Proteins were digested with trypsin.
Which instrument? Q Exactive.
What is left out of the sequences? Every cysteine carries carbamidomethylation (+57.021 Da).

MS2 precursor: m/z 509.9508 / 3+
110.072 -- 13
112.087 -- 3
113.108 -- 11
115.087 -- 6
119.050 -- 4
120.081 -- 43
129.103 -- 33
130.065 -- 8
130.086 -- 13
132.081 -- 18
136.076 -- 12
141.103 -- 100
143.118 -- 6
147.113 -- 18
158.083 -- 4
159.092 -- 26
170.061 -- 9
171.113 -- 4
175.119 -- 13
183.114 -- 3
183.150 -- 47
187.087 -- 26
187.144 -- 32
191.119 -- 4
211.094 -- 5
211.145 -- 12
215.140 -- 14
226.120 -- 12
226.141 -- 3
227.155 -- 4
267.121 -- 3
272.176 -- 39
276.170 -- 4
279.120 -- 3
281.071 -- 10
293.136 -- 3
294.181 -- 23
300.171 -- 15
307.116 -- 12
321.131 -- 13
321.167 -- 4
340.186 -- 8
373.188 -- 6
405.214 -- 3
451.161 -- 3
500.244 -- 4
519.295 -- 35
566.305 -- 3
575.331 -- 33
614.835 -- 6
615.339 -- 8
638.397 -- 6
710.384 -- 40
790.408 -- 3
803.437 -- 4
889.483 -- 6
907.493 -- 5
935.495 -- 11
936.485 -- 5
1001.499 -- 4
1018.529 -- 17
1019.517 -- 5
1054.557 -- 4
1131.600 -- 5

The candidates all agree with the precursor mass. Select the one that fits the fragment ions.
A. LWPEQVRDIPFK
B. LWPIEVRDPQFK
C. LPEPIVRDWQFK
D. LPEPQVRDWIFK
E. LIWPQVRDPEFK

B, sequence LWPIEVRDPQFK.

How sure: almost certain, 99%
Peak assignments: 147.113 is y1, 294.181 is y2, 519.295 is y4, 790.408 is y6, 889.483 is y7, 1018.529 is y8, 1131.600 is y9, 566.305 is y9++, 614.835 is y10++, 300.171 is b2, 129.103 is y1-H2O, 130.086 is y1-NH3, 276.170 is y2-H2O, 405.214 is y3-NH3, 1001.499 is y8-NH3, 272.176 is a2, 340.186 is internal PIE, 373.188 is internal PQF, 500.244 is internal EVRD, 710.384 is internal PIEVRD, 112.087 is imm R-NH3, 120.081 is imm F, 159.092 is imm W, 615.339 is y10++ iso1